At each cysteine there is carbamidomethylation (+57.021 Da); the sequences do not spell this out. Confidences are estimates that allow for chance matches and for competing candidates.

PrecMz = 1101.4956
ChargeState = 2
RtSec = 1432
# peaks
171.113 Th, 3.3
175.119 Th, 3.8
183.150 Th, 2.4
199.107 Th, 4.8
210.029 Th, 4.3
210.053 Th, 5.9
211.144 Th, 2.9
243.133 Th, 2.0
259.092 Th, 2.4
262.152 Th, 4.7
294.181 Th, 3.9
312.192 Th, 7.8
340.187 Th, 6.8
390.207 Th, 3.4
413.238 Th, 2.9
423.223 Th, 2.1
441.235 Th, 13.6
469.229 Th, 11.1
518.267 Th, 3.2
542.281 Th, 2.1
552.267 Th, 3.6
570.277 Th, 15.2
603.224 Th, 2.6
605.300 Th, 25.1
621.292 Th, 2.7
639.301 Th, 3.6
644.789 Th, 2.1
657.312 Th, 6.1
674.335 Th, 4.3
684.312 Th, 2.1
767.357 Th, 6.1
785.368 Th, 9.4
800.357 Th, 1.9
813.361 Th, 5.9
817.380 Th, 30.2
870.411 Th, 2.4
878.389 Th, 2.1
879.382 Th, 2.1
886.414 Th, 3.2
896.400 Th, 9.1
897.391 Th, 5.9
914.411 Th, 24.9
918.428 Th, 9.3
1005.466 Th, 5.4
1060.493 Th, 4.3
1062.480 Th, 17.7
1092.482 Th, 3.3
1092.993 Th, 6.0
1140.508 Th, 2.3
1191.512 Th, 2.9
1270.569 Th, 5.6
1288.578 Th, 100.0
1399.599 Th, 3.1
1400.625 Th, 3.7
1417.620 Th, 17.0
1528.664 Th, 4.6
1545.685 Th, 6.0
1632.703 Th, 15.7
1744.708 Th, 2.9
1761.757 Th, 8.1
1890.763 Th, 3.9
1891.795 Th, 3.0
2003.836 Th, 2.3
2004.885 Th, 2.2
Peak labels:
y1 +R	175.119
y2 +S	262.152
y3 +Q	390.207
y4 +Q	518.267
y5 +S	605.300
y7 +PD	817.380
y8 +T	918.428
y9 +S	1005.466
y10 +G	1062.480
y11 +E	1191.512
y12 +P	1288.578
y12++	644.789
y13 +E	1417.620
y14 +Q	1545.685
y15 +S	1632.703
y16 +E	1761.757
b2 +TP	199.107
b3 +L	312.192
b4 +E	441.235
b5 +E	570.277
b6 +S	657.312
b7 +Q	785.368
b8 +E	914.411
b10 +PE	1140.508
y7-NH3	800.357
y12-H2O	1270.569
y13-H2O	1399.599
y14-NH3	1528.664
y16-NH3	1744.708
b3-H2O	294.181
b4-H2O	423.223
b5-H2O	552.267
b6-H2O	639.301
b7-H2O	767.357
b8-H2O	896.400
b8-NH3	897.391
a2	171.113
a4	413.238
a5	542.281
a8	886.414
precursor-H2O++	1092.482
precursor-NH3++	1092.993
int PL-CO	183.150
int PL	211.144
int LE	243.133
int EE	259.092
int PLE	340.187
int PLEE	469.229
Peptide call: TPLEESQEPEGSTPDSQQSR
Probability: 99%
Competing matches: none close
Calculated monoisotopic mass: 2200.9720 Da
Intensity explained: 89%
Backbone bonds with an ion: 17 of 19
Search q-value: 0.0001
Protein match: Micronemal protein 6 (MIC6, Q9XYH7)
Observed mass: 2200.977 Da
Order not shown by the fragments: T1-P2, P14-D15

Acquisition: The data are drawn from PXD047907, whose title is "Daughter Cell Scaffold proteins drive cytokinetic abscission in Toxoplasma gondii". Species: Toxoplasma gondii GT1. The study characterises Daughter Cell Scaffold proteins (DCS1, DCS2, PP2A-B2/DCS3) needed for cytokinetic abscission in Toxoplasma gondii tachyzoites. HA-tagged auxin-degradable strains and the parental Tir1 strain were used in anti-HA co-immunoprecipitations, with input and bound fractions analysed by mass spectrometry to find interacting partners. Experimental condition: material: tachyzoites. Proteolysis was carried out with trypsin. Acquired on Q Exactive.